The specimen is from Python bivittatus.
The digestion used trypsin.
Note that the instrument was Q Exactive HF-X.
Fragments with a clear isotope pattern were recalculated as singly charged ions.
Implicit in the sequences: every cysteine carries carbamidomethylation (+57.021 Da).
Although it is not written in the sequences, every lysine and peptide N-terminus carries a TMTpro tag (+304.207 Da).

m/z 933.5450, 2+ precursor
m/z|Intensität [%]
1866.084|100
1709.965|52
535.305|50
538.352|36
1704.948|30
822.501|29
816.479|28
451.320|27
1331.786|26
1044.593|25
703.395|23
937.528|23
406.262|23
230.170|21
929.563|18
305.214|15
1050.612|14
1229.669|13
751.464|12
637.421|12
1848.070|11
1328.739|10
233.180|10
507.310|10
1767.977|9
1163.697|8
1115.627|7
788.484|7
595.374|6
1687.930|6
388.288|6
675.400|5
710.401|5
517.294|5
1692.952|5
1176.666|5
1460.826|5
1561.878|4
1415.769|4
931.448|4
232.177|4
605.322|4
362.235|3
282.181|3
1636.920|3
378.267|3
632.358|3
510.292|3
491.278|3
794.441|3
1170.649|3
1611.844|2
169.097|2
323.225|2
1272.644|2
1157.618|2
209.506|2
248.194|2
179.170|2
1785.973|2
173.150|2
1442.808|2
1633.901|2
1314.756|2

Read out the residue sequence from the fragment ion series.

The precursor has m/z 933.5450 and charge 2+, which gives a neutral mass of 1865.075 Da.

y ladder, starting at 19.018 for water plus a proton, read from the C-terminus:
y1 451.320: +432.302 = K(+304.21)
y2 538.352: +87.032 = S
y3 637.421: +99.069 = V
y4 751.464: +114.043 = N
y5 822.501: +71.037 = A
y6 937.528: +115.027 = D
y7 1050.612: +113.084 = L/I
y8 1163.697: +113.085 = L/I
y10 1331.786: +168.089 = a gap, perhaps A + P
y11 1460.826: +129.040 = E
Gap from the last y ion to MH+: 405.26 = T with the terminal +304.21

b ladder, read from the N-terminal end, beginning with a proton (1.007):
b1 406.262: +405.255 = T with the terminal +304.21
b2 535.305: +129.043 = E
b3 632.358: +97.053 = P
b4 703.395: +71.037 = A
b5 816.479: +113.084 = L/I
b6 929.563: +113.084 = L/I
b7 1044.593: +115.030 = D
b8 1115.627: +71.034 = A
b9 1229.669: +114.042 = N
b10 1328.739: +99.070 = V
b11 1415.769: +87.030 = S
Subtracting water and the last b ion from MH+: 432.30 = K(+304.21)

The peptide that matches is TEPALIDANVSK, with a calculated mass of 1865.076 Da. The steps do not tell L from I, so the letters chosen there are not shown by the ladders.

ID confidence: near certain, 99%
Ion assignments: 1866.084 = parent+, 535.305 = b2+, 538.352 = y2+, 822.501 = y5+, 816.479 = b5+, 451.320 = y1+, 1331.786 = y10+, 1044.593 = b7+, 703.395 = b4+, 937.528 = y6+, 406.262 = b1+, 929.563 = b6+, 305.214 = cleaved tag, 1050.612 = y7+, 1229.669 = b9+, 751.464 = y4+, 637.421 = y3+, 1328.739 = b10+, 507.310 = a2+, 1163.697 = y8+, 1115.627 = b8+, 788.484 = a5+, 675.400 = a4+, 517.294 = b2-H2O+, 1460.826 = y11+, 1415.769 = b11+, 282.181 = int. PAL, 378.267 = a1+, 632.358 = b3+, 510.292 = int. PALID, 169.097 = int. PA, 1442.808 = y11-H2O+, 1314.756 = y10-NH3+